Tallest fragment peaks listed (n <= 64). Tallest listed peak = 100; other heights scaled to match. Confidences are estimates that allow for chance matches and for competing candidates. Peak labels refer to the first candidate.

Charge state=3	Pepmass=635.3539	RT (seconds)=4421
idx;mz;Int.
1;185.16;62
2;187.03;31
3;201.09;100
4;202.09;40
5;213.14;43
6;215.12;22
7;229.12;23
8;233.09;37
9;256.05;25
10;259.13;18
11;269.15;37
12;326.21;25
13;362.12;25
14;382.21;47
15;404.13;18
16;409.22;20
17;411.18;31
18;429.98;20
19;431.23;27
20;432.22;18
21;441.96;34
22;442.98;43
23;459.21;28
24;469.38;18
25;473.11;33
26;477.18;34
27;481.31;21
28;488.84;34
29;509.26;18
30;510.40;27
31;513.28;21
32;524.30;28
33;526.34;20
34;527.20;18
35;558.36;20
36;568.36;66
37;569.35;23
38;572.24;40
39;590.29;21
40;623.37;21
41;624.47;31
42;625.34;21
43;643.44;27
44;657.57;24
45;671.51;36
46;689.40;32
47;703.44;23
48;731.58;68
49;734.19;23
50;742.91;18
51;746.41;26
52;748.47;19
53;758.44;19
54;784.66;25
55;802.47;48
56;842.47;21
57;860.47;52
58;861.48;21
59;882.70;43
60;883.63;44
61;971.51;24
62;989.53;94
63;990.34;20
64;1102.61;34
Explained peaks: 269.15 [y(2) +NK[Label:13C(6)15N(2)]], 382.21 [y(3) +L], 481.31 [y(4) +V], 568.36 [y(5) +S], 731.58 [y(6) +Y], 860.47 [y(7) +E], 989.53 [y(8) +E], 1102.61 [y(9) +L], 213.14 [b(2) +IV], 326.21 [b(3) +L], 689.40 [b(6) +FDT], 802.47 [b(7) +L], 842.47 [y(7)-18], 971.51 [y(8)-18], 703.44 [b(12)-18^2], 185.16 [a(2)], 569.35 [y(5) 13C], 861.48 [y(7) 13C], 990.34 [y(8) 13C]
Likeliest peptide: IVLFDTLLEEYSVLNK[Label:13C(6)15N(2)] (99%)
Modified residues: a heavy SILAC label on K16; Chemical formula: C83[13C]6H142N16[15N]2O27; Monoisotopic mass: 1903.0434 Da; Mass error: -1.8 ppm; Share of listed intensity explained: 37%; Bond coverage: 11 of 15; Protein match: CAAX prenyl protease 1 homolog (ZMPSTE24, O75844); Residues: 277-292; Observed mass: 1903.040 Da; Residues whose order the peaks leave open: I1-V2, F4-T6, N15-K16

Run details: The sample material stems from Homo sapiens. The study maps the human mitochondrial TOM complex interactome and identifies TRABD as a new interactor. In this dataset, HEK293 cells were treated with TRABD siRNA or non-targeting siRNA, SILAC labelled, and lysates were mixed to measure the effect of TRABD knockdown on the cellular proteome, in four biological replicates with a label switch. Conditions of this sample: strain: HEK293 Flp-In T-REx; material: whole cell lysate; medium: SILAC DMEM high glucose with 10% dialyzed FBS; time: 72 h after siRNA transfection; silac mix: TRABD siRNA versus non-targeting siRNA. Proteins were cut into peptides with trypsin. Mass spectrometer: Orbitrap Ascend. Fragmentation method: HCD. Low-resolution MS/MS; allow 0.5 m/z on fragment masses.